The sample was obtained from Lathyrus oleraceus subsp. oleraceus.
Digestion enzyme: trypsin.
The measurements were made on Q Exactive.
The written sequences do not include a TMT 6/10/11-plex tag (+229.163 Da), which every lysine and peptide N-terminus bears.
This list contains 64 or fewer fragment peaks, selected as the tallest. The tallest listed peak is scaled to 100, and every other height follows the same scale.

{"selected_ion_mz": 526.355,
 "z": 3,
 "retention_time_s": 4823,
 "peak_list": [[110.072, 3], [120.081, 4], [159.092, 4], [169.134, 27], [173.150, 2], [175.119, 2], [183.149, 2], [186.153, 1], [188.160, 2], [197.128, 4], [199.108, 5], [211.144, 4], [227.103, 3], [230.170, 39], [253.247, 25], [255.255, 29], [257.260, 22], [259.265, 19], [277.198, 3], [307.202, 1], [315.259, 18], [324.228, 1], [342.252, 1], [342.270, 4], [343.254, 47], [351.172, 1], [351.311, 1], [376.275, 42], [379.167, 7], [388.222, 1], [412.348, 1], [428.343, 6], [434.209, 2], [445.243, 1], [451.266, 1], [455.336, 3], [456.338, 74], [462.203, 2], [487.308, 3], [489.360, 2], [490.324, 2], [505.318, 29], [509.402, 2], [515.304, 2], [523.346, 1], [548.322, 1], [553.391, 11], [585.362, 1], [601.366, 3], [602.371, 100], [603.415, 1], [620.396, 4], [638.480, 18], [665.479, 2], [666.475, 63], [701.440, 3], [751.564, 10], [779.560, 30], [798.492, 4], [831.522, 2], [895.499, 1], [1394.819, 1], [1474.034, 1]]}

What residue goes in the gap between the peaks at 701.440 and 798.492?
Difference 97.052, in line with proline (P) (residue mass 97.053).

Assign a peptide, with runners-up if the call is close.
IIPLLPVPEK 0.99

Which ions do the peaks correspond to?
m/z 169.13: int. PV-CO
m/z 183.15: int. IP-CO
m/z 197.13: int. PV
m/z 199.11: int. PE-CO
m/z 211.14: int. IP
m/z 227.10: int. PE
m/z 230.17: cleaved tag
m/z 315.26: a1
m/z 324.23: int. IPL
m/z 343.25: b1
m/z 376.28: y1
m/z 428.34: a2
m/z 456.34: b2
m/z 487.31: y2-H2O
m/z 505.32: y2
m/z 553.39: b3
m/z 602.37: y3
m/z 638.48: a4
m/z 666.48: b4
m/z 701.44: y4
m/z 751.56: a5
m/z 779.56: b5
m/z 798.49: y5

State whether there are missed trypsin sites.
No, none.

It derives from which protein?
ATP-dependent Clp protease proteolytic subunit (KIW84_024125, A0A9D4YKP0, Pisum sativum), residues 264 to 273.

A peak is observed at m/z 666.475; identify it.
At m/z 666.475: b4, corresponding to the first 4 residues (IIPL), charge 1+.